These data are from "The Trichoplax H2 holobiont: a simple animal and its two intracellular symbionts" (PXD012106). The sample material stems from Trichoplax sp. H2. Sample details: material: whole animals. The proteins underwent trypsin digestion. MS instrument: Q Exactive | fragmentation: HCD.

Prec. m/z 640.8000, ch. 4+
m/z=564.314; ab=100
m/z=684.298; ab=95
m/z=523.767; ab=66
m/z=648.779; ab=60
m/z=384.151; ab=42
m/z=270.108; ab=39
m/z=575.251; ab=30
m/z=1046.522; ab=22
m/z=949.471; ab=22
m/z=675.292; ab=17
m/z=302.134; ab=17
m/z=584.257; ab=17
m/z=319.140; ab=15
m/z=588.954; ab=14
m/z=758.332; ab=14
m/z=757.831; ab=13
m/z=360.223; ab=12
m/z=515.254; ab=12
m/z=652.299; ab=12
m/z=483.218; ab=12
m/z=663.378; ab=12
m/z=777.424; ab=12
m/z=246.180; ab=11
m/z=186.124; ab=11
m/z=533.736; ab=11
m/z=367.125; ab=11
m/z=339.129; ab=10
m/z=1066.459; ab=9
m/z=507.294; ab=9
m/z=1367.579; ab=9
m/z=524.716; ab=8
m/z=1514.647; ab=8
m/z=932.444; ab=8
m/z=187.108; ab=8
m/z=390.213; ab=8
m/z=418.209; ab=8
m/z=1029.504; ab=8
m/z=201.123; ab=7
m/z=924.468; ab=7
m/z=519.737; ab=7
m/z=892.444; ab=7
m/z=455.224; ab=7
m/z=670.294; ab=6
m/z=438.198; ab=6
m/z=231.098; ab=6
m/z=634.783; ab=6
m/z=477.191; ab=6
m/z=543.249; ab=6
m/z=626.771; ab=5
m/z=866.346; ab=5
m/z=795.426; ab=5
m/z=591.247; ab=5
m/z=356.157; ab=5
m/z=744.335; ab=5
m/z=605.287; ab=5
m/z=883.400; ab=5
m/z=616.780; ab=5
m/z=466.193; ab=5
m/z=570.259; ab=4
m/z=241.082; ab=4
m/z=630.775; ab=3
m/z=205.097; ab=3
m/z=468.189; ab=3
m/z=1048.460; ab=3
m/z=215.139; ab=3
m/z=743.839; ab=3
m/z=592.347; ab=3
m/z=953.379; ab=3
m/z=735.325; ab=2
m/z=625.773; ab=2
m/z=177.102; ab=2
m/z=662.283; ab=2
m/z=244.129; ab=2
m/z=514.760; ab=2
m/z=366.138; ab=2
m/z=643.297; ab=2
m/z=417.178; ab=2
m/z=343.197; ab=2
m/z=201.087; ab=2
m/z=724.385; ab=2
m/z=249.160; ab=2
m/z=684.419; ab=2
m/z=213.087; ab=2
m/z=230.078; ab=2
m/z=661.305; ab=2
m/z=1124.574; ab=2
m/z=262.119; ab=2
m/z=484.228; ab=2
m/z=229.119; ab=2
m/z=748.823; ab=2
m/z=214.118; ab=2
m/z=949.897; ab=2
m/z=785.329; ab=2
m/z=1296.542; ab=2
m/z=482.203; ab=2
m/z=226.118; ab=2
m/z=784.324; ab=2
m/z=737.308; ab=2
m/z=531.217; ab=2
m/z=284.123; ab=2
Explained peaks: y2 (246.180); y3 (360.223); y4 (507.294); y5 (564.314); y6 (663.378); y7 (777.424); y8 (892.444); y9 (949.471); y10 (1046.522); y10++ (523.767); b2 (187.108); b6 (737.308); b7 (866.346); b8 (953.379); b8++ (477.191); b9 (1066.459); b9++ (533.736); b9+++ (356.157); b10++ (584.257); b11 (1296.542); b11++ (648.779); b12 (1367.579); b12++ (684.298); b13 (1514.647); b13++ (757.831); y3-NH3 (343.197); y9-NH3 (932.444); y10-NH3 (1029.504); y10-H2O++ (514.760); y10-NH3++ (515.254); b8-H2O++ (468.189); b9-H2O (1048.460); b10-H2O++ (575.251); b12-H2O++ (675.292); b13-H2O++ (748.823); int GF-CO (177.102); int NV-CO (186.124); int EA (201.087); int SL (201.123); int GF (205.097); int TE-H2O (213.087); int NV (214.118); int LT (215.139); int VE (229.119); int DN (230.078); int TE (231.098); int FN (262.119); int PGD (270.108); int TEA-H2O (284.123); int TEA (302.134); int GFN (319.140); int PGDN (384.151); int FPGD (417.178); int NVGF (418.209); int PGDNV (483.218); b13++ isotope (758.332)
Proposed sequence: SVEM(ox)HHESLTEAFPGDNVGFNVK - near certain, 99%
Mods: oxidation on M4
Elemental formula: C111H166N30O38S
Precursor error: +0.3 ppm
Cleavages seen: 17 of 22
Order not fixed by the main ion series: S1-V2, E3-H6, V22-K23